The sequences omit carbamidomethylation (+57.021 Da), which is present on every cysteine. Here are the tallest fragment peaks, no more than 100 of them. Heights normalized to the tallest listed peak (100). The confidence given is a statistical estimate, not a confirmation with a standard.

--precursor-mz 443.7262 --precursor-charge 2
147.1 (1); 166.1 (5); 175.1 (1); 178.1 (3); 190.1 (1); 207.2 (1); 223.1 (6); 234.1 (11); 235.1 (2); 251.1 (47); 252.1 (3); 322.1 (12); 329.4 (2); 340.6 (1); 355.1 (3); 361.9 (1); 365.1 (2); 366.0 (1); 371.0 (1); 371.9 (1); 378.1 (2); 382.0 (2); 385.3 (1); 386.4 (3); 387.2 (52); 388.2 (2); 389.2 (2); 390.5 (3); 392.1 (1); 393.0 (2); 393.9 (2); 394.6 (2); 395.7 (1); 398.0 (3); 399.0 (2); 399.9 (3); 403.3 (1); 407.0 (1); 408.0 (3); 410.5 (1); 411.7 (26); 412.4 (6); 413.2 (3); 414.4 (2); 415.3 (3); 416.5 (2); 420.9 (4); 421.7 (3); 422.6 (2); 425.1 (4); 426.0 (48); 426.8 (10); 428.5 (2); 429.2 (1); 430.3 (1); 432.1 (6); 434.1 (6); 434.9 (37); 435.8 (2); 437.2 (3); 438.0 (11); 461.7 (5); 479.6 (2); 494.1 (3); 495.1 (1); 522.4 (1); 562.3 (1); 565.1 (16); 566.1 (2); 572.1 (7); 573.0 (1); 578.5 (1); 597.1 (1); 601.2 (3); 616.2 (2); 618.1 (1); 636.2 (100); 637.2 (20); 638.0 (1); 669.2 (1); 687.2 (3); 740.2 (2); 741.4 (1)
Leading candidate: IHAAEM[Oxidation]AK (99%)
Modifications: oxidation on M6; Chemical formula: C37H63N11O12S; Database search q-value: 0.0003; Species: Escherichia coli; Observed mass: 885.438 Da; Order taken from the database: E5-K8
Labelled peaks: 565.1: y5, 636.2: y6 +A, 387.2: y7^2 +H, 251.1: b2 +IH, 322.1: b3 +A, 393.0: b4 +A, 234.1: b2-NH3, 223.1: a2, 434.9: precursor-H2O^2, 566.1: y5 M+1, 637.2: y6 M+1

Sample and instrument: Species of origin: Escherichia coli. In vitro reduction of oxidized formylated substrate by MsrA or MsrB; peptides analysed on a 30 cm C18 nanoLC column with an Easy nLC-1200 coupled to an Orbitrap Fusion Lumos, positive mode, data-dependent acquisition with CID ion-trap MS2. Sample details: method: C18 nanoLC, Orbitrap Fusion Lumos, positive mode, DDA CID. Proteolysis was carried out with trypsin. Which fragmentation method? CID. Fragment masses are of low resolution, good to about 0.5 m/z.